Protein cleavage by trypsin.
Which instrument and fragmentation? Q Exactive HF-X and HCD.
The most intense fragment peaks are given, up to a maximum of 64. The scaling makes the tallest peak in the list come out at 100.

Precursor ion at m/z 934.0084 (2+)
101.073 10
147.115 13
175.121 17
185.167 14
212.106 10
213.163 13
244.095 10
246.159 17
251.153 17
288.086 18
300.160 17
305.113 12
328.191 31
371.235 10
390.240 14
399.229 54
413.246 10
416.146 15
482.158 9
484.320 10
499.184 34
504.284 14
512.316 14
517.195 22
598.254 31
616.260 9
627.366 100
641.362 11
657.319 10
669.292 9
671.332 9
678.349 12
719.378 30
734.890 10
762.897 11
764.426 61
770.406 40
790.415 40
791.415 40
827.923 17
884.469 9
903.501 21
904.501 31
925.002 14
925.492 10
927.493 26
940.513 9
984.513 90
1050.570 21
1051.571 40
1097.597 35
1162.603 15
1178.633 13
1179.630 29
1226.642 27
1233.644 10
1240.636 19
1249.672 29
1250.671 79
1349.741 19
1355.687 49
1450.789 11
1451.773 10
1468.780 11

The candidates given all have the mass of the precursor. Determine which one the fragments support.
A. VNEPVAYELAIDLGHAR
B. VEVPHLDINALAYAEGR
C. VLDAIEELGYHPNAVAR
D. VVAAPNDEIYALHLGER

The peptide is VLDAIEELGYHPNAVAR (C).

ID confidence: fairly confident, 90%
Fragment annotation: 175.121 is y1; 246.159 is y2; 627.366 is y6; 764.426 is y7; 927.493 is y8; 984.513 is y9; 1097.597 is y10; 1226.642 is y11; 1355.687 is y12; 678.349 is y12++; 1468.780 is y13; 734.890 is y13++; 827.923 is y15++; 884.469 is y16++; 213.163 is b2; 328.191 is b3; 399.229 is b4; 512.316 is b5; 641.362 is b6; 770.406 is b7; 940.513 is b9; 1240.636 is b11; 185.167 is a2; 371.235 is a4; 484.320 is a5; 925.002 is p-H2O++; 925.492 is p-NH3++; 212.106 is int. PN; 300.160 is int. LDA; 413.246 is int. LDAI